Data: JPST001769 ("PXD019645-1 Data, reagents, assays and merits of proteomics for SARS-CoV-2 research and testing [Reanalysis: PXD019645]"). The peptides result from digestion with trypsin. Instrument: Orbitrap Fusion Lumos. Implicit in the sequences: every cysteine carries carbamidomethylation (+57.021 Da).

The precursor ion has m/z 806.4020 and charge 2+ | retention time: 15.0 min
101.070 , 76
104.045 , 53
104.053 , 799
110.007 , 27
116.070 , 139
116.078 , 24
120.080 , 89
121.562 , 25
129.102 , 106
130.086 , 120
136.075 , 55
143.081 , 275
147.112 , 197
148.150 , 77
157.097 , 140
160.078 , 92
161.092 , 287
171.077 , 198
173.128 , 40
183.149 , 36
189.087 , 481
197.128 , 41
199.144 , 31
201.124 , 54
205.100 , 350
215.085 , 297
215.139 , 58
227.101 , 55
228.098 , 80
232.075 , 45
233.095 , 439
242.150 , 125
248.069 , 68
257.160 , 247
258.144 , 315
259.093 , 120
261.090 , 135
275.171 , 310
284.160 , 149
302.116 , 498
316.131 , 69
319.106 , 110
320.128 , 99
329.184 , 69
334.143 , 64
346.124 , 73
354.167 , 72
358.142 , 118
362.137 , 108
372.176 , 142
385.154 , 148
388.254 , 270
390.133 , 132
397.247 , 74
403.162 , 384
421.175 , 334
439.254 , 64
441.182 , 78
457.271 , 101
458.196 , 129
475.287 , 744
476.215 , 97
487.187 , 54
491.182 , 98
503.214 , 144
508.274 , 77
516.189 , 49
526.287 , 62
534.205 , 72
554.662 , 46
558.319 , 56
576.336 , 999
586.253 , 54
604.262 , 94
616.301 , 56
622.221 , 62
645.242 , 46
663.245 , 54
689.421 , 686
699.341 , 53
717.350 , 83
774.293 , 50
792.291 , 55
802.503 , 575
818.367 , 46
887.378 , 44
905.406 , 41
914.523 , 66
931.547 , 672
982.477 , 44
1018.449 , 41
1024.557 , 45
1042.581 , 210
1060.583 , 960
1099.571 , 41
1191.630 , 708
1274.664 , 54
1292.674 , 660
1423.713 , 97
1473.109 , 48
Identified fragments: 101.070 (imm(Q)) | 104.053 (imm(M)) | 129.102 (y1-18) | 130.086 (y1-17) | 147.112 (y1) | 161.092 (a2) | 171.077 (b2-18) | 173.128 (internal SL-28) | 189.087 (b2) | 197.128 (internal LT-18) | 201.124 (internal SL) | 205.100 (internal TM-28) | 215.085 (internal TM-18) | 215.139 (internal LT) | 233.095 (internal TM) | 242.150 (internal LQ) | 257.160 (y2-18) | 258.144 (y2-17) | 259.093 (internal EE) | 261.090 (internal ME) | 275.171 (y2) | 302.116 (b3-18) | 316.131 (internal TMT-18) | 320.128 (b3) | 329.184 (internal SLQ) | 334.143 (internal TMT) | 354.167 (internal EEL-18) | 362.137 (internal TME) | 372.176 (internal EEL) | 388.254 (y3) | 390.133 (internal MEE) | 403.162 (b4-18) | 421.175 (b4) | 457.271 (y4-18) | 475.287 (y4) | 491.182 (internal TMEE) | 503.214 (internal MEEL) | 534.205 (b5-18) | 558.319 (y5-18) | 576.336 (y5) | 663.245 (b6-18) | 689.421 (y6) | 792.291 (b7-18) | 802.503 (y7) | 914.523 (y8-17) | 931.547 (y8) | 1018.449 (b9-18) | 1042.581 (y9-18) | 1060.583 (y9) | 1191.630 (y10) | 1274.664 (y11-18) | 1292.674 (y11) | 1423.713 (y12)
Peptide candidates: {"STMTMEELLTSLQK": 0.99}
Theoretical neutral mass: 1610.7895 Da
Matched intensity: 80%
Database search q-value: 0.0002
Precursor neutral mass: 1610.789 Da